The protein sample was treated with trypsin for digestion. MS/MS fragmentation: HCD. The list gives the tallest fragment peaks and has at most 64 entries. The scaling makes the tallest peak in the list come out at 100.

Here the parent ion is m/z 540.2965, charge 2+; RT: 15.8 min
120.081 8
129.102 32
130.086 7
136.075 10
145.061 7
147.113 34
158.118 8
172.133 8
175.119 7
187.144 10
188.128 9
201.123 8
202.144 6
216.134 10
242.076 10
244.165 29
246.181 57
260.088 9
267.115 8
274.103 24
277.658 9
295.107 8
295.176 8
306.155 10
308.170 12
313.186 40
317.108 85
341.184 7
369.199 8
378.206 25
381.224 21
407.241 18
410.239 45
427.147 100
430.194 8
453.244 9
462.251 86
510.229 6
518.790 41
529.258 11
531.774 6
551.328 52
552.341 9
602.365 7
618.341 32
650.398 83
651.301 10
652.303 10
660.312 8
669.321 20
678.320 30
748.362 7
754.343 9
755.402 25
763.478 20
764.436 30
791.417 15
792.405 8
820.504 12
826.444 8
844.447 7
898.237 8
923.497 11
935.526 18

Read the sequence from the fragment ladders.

In neutral form, the 2+ precursor at m/z 540.2965 has a mass of 1078.578 Da.

The y ions, taken from the C-terminus, build up from water plus a proton (19.018):
y1 147.113: +128.095 = K
y2 244.165: +97.052 = P
y3 381.224: +137.059 = H
y5 551.328: +170.104 = possibly A + V, or G + L/I
y6 650.398: +99.070 = V
y7 763.478: +113.080 = L/I
y8 820.504: +57.026 = G
y9 935.526: +115.022 = D
From the final y ion to the whole peptide (MH+): 144.06 = possibly G + S

b series, read from the N-terminus, beginning at a proton (1.007):
b 145.061: +144.054 = possibly G + S
b 260.088: +115.027 = D
b 317.108: +57.020 = G
b 430.194: +113.086 = L/I
b 529.258: +99.064 = V

These singly charged ions give only part of the sequence: (144.054 Da)DGLV(170.104 Da)HPK. I and L are not distinguished.

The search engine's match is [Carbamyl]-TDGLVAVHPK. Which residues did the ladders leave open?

[Carbamyl]-T weighs 144.053, for the gap of 144.054.
AV weighs 170.106, for the gap of 170.104.
Calculated mass 1078.577 Da; observed 1078.578 Da.

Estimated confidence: 99%
Fragment matches: 147.113: y1, 244.165: y2, 381.224: y3, 551.328: y5, 650.398: y6, 763.478: y7, 820.504: y8, 935.526: y9, 145.061: b1, 260.088: b2, 317.108: b3, 430.194: b4, 529.258: b5, 129.102: y1-H2O, 130.086: y1-NH3, 242.076: b2-H2O, 308.170: internal-AVH, 407.241: internal-VAVH